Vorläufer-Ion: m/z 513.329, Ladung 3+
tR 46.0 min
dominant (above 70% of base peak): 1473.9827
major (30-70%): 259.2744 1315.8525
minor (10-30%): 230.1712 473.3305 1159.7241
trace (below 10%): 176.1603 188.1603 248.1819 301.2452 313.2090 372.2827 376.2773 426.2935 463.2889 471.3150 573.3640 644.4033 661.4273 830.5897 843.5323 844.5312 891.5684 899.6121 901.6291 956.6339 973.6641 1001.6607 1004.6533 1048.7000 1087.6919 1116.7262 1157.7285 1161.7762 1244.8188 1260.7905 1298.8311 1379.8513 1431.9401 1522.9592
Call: (tmt)-M(ox)IFAK(tmt)PK(tmt) - 90%
PTMs: a TMT 6/10/11-plex tag on the N-terminus, oxidation on M1, a TMT 6/10/11-plex tag on K5 and a TMT 6/10/11-plex tag on K7
Elemental formula: C64[13C]12H127N12[15N]3O15S
Intensity explained: 19%
Cleavages seen: 6 of 6
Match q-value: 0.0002
Precursor neutral mass: 1536.965 Da
Fragment ions: 473.3305: y2; 230.1712: whole tag; 1048.7000: y5; 1161.7762: y6; 1001.6607: b5-CH4SO; 901.6291: y4; 376.2773: y1; 644.4033: b4-CH4SO; 830.5897: y3; 573.3640: b3-CH4SO; 426.2935: b2-CH4SO

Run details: The sample was taken from Bacillus subtilis PY79. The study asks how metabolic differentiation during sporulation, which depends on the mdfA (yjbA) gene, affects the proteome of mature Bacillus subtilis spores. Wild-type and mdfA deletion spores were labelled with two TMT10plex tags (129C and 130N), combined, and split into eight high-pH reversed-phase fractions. Experimental condition: strain: PY79; material: mature spores; extract: high pH reversed-phase peptide fraction; fraction: 8. Digestion: trypsin. The instrument in this experiment was Orbitrap Fusion.